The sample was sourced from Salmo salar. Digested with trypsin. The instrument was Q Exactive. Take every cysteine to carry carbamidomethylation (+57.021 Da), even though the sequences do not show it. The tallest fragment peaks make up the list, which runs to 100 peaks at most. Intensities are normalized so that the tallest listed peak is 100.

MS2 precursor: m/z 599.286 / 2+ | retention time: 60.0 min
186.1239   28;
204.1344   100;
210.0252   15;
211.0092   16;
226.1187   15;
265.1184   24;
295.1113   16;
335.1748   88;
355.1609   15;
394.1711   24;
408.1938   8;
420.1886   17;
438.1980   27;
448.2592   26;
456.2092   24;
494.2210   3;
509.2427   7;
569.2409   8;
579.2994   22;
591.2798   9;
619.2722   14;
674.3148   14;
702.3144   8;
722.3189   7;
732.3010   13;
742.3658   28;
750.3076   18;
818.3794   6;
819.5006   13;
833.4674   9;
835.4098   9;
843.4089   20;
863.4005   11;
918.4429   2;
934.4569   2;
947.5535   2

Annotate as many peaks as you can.
y2 204.1344, y3 335.1748, y4 448.2592, y5 579.2994, y6 742.3658, y7 843.4089, b3 355.1609, b4 456.2092, b5 619.2722, b6 750.3076, b7 863.4005, y2-H2O 186.1239, b4-H2O 438.1980, b6-H2O 732.3010, a5 591.2798, a6 722.3189, internal TY 265.1184, internal YM 295.1113, internal YMI 408.1938, internal TYMI 509.2427

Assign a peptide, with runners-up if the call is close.
(-17.03)-QDKTYMIMGK
How sure: high